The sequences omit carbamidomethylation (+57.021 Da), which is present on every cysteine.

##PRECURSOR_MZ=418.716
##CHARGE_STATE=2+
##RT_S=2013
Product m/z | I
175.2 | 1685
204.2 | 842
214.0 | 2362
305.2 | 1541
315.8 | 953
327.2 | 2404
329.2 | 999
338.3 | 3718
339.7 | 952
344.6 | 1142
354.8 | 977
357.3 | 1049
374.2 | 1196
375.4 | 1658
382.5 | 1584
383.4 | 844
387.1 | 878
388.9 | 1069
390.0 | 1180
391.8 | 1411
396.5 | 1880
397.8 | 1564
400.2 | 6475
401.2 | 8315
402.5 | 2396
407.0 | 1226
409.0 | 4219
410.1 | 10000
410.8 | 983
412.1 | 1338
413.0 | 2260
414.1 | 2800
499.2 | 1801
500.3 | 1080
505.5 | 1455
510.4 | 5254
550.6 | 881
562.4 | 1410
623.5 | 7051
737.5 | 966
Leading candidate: VNLGDYR [98%]
Modifications: none
Elemental formula: C36H57N11O12
Theoretical neutral mass: 835.4188 Da
Explained intensity: 36%
Backbone bonds with an ion: 5 of 6
Peak labels:
- prec-H2O 2+, 410.1
- y5, 623.5
- y4, 510.4
- y2, 338.3
- b3, 327.2
- b5, 499.2
- y1, 175.2
- y6, 737.5

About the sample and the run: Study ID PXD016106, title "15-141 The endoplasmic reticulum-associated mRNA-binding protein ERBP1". Sample species: Trypanosoma brucei. The sample: material: bloodstream-form cells, affinity-purified protein complexes; extract: tandem affinity purification eluate. Digest: trypsin. Instrument = LTQ Orbitrap; fragmentation = CID. Expect fragment mass errors of up to 0.5 m/z.